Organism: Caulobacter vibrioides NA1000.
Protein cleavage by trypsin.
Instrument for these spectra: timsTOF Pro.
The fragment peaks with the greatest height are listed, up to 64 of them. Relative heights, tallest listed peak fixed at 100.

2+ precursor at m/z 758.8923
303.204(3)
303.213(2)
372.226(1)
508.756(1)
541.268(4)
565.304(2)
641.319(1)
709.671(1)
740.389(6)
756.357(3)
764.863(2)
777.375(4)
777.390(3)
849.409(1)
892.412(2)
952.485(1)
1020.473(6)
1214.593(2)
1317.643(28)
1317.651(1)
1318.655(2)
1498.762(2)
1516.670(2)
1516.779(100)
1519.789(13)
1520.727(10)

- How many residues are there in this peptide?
  Length: 13 residues.

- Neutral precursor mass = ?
  It is 1515.770 Da, since (m/z − 1.00728) × 2 gives that value.

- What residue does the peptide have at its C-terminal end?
  Arginine, R.

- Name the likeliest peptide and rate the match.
  1) AKPTVQDPDFDKR | secure, 99%

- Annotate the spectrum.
  y2 = 303.213, b10-H2O++ = 541.268, y4 = 565.304, b7 = 740.389, y6 = 777.390, y7 = 892.412, b9 = 952.485, y8 = 1020.473, y11 = 1317.643, y11 M+1 = 1318.655, parent = 1516.779